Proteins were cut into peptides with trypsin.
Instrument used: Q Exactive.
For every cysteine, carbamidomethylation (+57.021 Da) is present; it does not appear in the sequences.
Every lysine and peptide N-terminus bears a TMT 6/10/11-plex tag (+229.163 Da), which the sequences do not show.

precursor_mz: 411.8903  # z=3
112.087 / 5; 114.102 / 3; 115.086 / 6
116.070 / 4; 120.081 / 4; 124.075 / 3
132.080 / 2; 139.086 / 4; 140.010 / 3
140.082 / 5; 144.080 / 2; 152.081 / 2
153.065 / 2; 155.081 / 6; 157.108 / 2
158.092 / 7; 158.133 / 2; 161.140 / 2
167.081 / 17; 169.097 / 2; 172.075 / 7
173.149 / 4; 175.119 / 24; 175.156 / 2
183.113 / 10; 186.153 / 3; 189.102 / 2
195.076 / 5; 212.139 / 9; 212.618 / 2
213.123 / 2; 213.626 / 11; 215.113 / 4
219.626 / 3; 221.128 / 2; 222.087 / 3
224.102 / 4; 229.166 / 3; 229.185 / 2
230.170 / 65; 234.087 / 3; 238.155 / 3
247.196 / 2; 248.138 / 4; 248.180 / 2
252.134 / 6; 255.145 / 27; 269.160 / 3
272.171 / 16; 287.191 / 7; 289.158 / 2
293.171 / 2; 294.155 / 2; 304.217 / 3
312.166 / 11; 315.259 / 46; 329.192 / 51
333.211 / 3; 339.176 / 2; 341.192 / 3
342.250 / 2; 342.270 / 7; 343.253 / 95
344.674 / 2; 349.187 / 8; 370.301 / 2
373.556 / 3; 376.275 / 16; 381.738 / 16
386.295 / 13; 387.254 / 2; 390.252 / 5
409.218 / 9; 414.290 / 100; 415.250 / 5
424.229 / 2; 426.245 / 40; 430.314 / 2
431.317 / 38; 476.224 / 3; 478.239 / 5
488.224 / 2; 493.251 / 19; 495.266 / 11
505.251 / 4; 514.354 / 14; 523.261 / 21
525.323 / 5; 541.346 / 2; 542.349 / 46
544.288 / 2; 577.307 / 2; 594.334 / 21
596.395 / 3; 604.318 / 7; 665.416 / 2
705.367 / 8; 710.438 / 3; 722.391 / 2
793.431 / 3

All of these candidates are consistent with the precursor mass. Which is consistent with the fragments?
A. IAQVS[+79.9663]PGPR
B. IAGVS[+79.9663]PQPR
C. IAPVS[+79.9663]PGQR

A
b and y ions matched to peaks: 8 for A, 4 for B and 3 for C.

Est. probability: 99%
Identified fragments: Imm-R-NH3 112.087, PG internal 155.081, y1-H2O 157.108, y1-NH3 158.092, y1 175.119, y4 2+ 213.626, whole tag 230.170, y5-H3PO4 2+ 248.138, PGP internal 252.134, y2-NH3 255.145, y2 272.171, y3-NH3 312.166, a1 315.259, y3 329.192, b1 343.253, a2 386.295, y4-NH3 409.218, b2 414.290, y4 426.245, y5-H3PO4 495.266, a3 514.354, b3-NH3 525.323, b3 542.349, y6-H3PO4 594.334, b5-H3PO4 710.438, y7-H3PO4 722.391, y8-H3PO4 793.431